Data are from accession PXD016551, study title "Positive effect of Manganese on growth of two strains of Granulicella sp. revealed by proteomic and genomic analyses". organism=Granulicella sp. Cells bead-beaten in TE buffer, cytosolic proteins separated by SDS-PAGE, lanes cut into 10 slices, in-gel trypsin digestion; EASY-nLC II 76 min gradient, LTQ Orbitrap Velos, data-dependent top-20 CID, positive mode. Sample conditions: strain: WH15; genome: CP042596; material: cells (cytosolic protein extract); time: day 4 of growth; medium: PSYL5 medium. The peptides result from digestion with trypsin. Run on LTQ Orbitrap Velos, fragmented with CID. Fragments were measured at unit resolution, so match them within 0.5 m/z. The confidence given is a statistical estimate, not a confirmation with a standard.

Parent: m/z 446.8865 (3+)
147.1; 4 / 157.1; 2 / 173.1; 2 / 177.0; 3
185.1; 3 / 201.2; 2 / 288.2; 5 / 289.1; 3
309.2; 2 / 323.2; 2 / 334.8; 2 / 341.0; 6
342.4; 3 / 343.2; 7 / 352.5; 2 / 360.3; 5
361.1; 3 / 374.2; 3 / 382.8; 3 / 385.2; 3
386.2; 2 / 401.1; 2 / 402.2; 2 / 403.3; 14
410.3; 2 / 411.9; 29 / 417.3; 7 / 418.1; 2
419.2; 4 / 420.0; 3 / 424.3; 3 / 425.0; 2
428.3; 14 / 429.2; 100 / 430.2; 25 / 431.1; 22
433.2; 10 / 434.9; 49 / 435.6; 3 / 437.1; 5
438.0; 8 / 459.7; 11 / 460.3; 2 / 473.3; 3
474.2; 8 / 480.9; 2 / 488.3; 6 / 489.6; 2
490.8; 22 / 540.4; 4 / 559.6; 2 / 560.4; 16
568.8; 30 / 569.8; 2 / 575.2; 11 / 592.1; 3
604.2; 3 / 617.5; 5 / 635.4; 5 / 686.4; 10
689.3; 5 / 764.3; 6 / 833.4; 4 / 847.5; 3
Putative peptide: SPGVFFETANNR
ID confidence: firm
Modified residues: none
Calculated monoisotopic mass: 1337.6364 Da
Mass error: +0.9 ppm
Matched intensity: 25%
Backbone bonds with an ion: 6 of 11
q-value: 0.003
Neutral mass: 1337.638 Da
Stretches of unproven order: S1-P2, G3-F5, N10-R12
Annotated peaks: 568.8 y10-H2O++; 490.8 y8-H2O++; 403.3 y3; 575.2 y5; 459.7 b9-H2O++; 686.4 y6-H2O; 433.2 b8++; 474.2 y4; 488.3 b5; 764.3 b7; 635.4 b6; 185.1 b2; 323.2 b4-H2O